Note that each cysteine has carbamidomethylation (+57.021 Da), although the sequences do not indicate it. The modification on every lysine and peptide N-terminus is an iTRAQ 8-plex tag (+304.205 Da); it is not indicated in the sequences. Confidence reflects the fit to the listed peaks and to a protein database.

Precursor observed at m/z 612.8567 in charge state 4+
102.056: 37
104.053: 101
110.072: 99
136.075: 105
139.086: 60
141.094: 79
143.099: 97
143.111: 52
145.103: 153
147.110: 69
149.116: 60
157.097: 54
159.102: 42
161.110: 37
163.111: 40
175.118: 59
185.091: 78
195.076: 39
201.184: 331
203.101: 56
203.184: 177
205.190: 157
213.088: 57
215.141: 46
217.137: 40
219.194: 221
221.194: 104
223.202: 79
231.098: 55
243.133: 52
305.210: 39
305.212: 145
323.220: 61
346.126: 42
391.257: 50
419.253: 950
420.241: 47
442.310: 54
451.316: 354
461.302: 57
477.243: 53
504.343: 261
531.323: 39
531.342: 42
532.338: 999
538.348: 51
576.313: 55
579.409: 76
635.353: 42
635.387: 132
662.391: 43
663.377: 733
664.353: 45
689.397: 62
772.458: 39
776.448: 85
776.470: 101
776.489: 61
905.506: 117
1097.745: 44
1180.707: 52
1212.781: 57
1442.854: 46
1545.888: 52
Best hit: NLMIETTEDTIKK
Posterior probability: 0.99
Alternatives: none found
Modifications: only the fixed ones
Elemental formula: C86[13C]21H186N25[15N]3O33S
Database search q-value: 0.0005
Order taken from the database: T7-E8, T10-I11
Identified fragments: imm(M) 104.05; int TT-H2O 185.09; int TT 203.10; int ET-H2O 213.09; int ET 231.10; int IE 243.13; cleaved tag 305.21; a1 391.26; b1 419.25; y2^2 442.31; y1 451.32; a2 504.34; b2 532.34; a3 635.39; b3 663.38; y8^2 772.46; b4 776.47; b5 905.51; y4 1097.75; y5 1212.78; y7 1442.85

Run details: The sample material stems from Felis catus. Sample conditions: time: 7 days post-infection. Enzyme: trypsin. What were the spectra measured on? TripleTOF 5600.